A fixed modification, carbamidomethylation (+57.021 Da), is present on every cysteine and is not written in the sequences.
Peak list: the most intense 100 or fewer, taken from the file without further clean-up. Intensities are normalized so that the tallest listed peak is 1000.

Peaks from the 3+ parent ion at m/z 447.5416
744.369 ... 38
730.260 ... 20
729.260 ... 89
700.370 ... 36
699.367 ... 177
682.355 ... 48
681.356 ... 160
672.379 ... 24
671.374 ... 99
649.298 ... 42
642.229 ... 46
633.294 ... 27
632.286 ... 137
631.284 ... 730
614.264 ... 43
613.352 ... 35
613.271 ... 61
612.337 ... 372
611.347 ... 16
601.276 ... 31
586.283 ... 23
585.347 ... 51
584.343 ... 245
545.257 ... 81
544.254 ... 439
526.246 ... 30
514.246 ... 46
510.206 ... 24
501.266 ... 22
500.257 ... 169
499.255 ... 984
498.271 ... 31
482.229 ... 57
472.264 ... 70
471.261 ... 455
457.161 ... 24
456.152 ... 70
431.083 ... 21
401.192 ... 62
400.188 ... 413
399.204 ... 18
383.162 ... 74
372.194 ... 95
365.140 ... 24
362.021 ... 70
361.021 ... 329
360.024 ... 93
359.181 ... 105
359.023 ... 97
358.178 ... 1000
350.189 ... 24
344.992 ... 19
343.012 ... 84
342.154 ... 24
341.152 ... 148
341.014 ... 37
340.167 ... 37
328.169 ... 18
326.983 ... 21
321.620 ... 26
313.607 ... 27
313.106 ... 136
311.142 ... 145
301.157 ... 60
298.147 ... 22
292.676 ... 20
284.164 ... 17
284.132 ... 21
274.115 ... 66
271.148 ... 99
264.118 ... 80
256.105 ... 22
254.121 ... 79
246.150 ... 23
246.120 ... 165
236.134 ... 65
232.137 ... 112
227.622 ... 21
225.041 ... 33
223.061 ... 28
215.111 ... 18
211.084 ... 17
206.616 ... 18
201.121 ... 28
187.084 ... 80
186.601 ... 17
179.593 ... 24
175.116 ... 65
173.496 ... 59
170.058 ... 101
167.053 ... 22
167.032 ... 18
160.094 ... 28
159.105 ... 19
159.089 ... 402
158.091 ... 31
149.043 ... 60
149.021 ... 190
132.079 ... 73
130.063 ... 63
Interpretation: NREVISWGS[+79.9663]GR
Assignment confidence: very high, 99%
Modified residues: phosphorylation on S9; Mass error: -0.3 ppm; Explained intensity: 75%; Bonds covered: 8 of 10; Protein: Ataxin-2 (ATXN2, Q99700); Species: Homo sapiens; Precursor neutral mass: 1339.603 Da; Residues the ladder does not order: N1-R2, G8-S9
Annotation:
- y(1)+, 175.116
- y(2)+, 232.137
- y(4)+, 456.152
- y(5)+, 642.229
- y(5)++, 321.620
- y(6)+, 729.260
- b(2)+, 271.148
- b(3)+, 400.188
- b(4)+, 499.255
- b(5)+, 612.337
- b(6)+, 699.367
- b(6)++, 350.189
- y(1)-NH3+, 158.091
- y(2)-NH3+, 215.111
- y(3)-H3PO4+, 301.157
- y(4)-H3PO4+, 358.178
- y(4)-H3PO4++, 179.593
- y(5)-H3PO4+, 544.254
- y(5)-NH3++, 313.106
- y(6)-H3PO4+, 631.284
- y(7)-H3PO4+, 744.369
- b(2)-NH3+, 254.121
- b(3)-NH3+, 383.162
- b(4)-NH3+, 482.229
- b(6)-H2O+, 681.356
- a(3)+, 372.194
- a(4)+, 471.261
- a(5)+, 584.343
- a(6)+, 671.374
- int. IS, 201.121
- int. SW-CO, 246.120
- int. SW-H2O, 256.105
- int. SW, 274.115
- Imm-W, 159.089
- Imm-W 13C, 160.094
- y(5)-NH3++ 13C, 313.607
- y(4)-H3PO4+ 13C, 359.181
- b(3)+ 13C, 401.192
- y(4)+ 13C, 457.161
- a(4)+ 13C, 472.264
- b(4)+ 13C, 500.257
- b(4)+ 13C2, 501.266
- y(5)-H3PO4+ 13C, 545.257
- a(5)+ 13C, 585.347
- y(6)-H3PO4+ 13C, 632.286
- y(6)-H3PO4+ 13C2, 633.294
- a(6)+ 13C, 672.379
- b(6)-H2O+ 13C, 682.355
- b(6)+ 13C, 700.370
- y(6)+ 13C, 730.260

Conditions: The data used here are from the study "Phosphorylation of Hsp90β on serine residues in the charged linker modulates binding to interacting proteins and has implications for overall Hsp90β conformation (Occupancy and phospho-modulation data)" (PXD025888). Derived from Homo sapiens. Spectrometer: Orbitrap Fusion.